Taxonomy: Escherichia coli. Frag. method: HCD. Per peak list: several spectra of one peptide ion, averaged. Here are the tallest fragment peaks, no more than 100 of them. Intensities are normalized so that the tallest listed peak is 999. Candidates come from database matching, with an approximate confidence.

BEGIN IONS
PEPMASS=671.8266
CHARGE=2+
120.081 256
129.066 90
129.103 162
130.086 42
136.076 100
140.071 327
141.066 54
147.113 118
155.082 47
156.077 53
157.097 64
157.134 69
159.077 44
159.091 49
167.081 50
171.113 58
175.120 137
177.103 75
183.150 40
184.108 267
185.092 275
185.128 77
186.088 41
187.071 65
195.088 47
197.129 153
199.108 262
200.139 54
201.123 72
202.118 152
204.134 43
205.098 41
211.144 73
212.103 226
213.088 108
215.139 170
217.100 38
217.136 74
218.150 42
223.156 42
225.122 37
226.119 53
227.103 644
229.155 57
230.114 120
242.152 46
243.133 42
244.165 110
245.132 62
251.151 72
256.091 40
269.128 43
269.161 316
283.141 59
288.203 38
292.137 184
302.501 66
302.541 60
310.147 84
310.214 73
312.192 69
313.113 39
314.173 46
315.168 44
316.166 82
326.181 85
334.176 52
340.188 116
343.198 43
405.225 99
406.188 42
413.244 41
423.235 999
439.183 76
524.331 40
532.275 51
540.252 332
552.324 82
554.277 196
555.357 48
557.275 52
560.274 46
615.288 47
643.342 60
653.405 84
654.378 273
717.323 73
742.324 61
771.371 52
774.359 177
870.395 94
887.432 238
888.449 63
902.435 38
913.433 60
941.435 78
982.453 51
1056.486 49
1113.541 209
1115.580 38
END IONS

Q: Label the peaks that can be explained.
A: 136.08 is immonium Y; 202.12 is a2; 212.10 is b2-H2O; 213.09 is b2-NH3; 230.11 is b2; 251.15 is y2-H2O; 269.16 is y2; 292.14 is PGH internal; 310.15 is b3-NH3; 326.18 is y3; 334.18 is IGY internal; 340.19 is PEI internal; 405.23 is y4-H2O; 423.24 is y4; 439.18 is b4-NH3; 554.28 is y5; 557.28 is y10++; 560.27 is PEIGY internal; 771.37 is b7-H2O; 774.36 is y7; 887.43 is y8; 888.45 is y8 isotope; 1056.49 is b10-H2O; 1113.54 is y10

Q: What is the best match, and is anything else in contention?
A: QTPEIGYMPGHL (very high, 99%)